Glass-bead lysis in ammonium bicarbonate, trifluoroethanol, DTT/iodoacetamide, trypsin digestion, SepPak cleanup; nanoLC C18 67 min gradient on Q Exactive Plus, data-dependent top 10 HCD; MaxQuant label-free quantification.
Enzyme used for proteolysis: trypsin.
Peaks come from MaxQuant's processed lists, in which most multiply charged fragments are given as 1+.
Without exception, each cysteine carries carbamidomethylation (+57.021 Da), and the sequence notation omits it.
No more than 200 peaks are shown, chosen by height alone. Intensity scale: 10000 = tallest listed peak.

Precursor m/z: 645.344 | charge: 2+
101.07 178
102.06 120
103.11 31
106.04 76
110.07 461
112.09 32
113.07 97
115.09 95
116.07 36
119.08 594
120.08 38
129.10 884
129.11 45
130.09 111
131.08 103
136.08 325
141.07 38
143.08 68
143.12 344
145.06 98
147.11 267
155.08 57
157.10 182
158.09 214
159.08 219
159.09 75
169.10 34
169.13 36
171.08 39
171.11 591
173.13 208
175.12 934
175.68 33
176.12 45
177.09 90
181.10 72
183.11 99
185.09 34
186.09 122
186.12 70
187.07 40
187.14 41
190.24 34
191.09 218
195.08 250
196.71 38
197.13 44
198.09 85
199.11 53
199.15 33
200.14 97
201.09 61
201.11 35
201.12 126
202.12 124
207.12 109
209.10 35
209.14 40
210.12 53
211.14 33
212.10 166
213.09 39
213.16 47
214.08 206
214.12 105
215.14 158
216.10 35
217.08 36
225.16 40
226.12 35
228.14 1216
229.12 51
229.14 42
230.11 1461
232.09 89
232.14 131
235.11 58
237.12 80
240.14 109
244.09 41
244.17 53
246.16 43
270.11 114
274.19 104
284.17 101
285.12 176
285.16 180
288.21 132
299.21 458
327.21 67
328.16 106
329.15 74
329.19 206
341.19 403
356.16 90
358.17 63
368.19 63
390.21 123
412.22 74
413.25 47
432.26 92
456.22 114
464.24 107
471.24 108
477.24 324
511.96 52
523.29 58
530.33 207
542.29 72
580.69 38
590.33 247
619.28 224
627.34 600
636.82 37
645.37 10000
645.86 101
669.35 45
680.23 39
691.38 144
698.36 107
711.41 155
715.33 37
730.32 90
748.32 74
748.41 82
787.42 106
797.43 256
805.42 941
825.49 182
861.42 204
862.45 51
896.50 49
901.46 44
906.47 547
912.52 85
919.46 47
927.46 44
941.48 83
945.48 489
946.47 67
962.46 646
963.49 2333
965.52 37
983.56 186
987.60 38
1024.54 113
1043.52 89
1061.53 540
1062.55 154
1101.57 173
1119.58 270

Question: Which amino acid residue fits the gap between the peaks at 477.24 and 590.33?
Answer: The match is leucine or isoleucine (L/I): gap 113.09, residue mass 113.08.

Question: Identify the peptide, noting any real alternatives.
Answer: VAGVGTGGTISGTGR
Match confidence: 0.99

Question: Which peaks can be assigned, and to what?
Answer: y1 175.12; y2 232.14; y4 390.21; y5 477.24; y6 590.33; y7 691.38; y9 805.42; y10 906.47; y11 963.49; y12 1062.55; y13 1119.58; b2 171.11; b3 228.14; b4 327.21; y1-NH3 158.09; y9-H2O 787.42; y11-H2O 945.48; y11-NH3 946.47; y13-H2O 1101.57; b3-H2O 210.12; a2 143.12; a3 200.14; a4 299.21; GTG-H2O internal 198.09; GVG internal 214.12; GTG internal 216.10; AGVG internal 285.16; GGTI internal 329.19; imm(R-NH3) 112.09; imm(R) 129.11; y1 13C 176.12; b3 13C 229.14

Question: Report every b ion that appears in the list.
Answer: b2, b3 and b4.

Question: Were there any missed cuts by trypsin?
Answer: None were missed.